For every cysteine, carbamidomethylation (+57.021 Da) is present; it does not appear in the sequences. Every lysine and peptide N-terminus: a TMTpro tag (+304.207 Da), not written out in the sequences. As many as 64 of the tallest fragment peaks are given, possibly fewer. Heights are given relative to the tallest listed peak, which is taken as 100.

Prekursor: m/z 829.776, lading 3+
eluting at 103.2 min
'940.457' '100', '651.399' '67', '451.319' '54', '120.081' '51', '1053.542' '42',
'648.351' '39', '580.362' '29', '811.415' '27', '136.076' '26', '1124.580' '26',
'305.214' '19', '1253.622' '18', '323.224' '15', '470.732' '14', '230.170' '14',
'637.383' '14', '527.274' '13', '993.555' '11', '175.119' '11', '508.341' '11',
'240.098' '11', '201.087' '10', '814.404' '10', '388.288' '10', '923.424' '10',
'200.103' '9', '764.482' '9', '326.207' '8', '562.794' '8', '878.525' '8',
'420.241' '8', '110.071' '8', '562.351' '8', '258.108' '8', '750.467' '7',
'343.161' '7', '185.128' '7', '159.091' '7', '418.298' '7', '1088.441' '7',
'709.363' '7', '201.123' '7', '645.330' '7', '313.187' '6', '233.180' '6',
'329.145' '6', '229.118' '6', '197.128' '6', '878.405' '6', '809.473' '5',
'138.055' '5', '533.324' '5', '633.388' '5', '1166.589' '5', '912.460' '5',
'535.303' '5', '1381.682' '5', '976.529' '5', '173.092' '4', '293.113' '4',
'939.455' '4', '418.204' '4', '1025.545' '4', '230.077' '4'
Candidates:
1. DLDYELAEQLDNIAEK (99%)
Chemical formula: C97[13C]14H177N21[15N]4O38 | Calculated monoisotopic mass: 2486.3037 Da | Share of listed intensity explained: 66% | From protein: Collagen alpha-3(VI) chain (COL6A3, P12111) | Taxon: Homo sapiens | Precursor neutral mass: 2486.306 Da | Residues whose order the peaks leave open: none
Labelled peaks: 136.08 imm. Y | 173.09 internal AE-CO | 185.13 internal LA | 201.09 internal AE | 201.12 internal LD-CO | 229.12 internal LD | 230.08 internal DN | 240.10 internal EQ-H2O | 258.11 internal EQ | 293.11 internal YE | 305.21 intact tag | 329.15 internal AEQ | 343.16 internal LDN | 420.24 b1 | 451.32 y1 | 533.32 b2 | 562.35 y2-H2O | 580.36 y2 | 633.39 y3-H2O | 648.35 b3 | 651.40 y3 | 764.48 y4 | 811.42 b4 | 878.53 y5 | 912.46 a5 | 940.46 b5 | 976.53 y6-NH3 | 993.56 y6 | 1025.55 y15-H2O^2 | 1053.54 b6 | 1124.58 b7 | 1253.62 b8 | 1381.68 b9

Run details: The specimen is from Homo sapiens. Peptides were produced with trypsin as the protease. Instrument: Orbitrap Exploris 480 (fragmentation by HCD).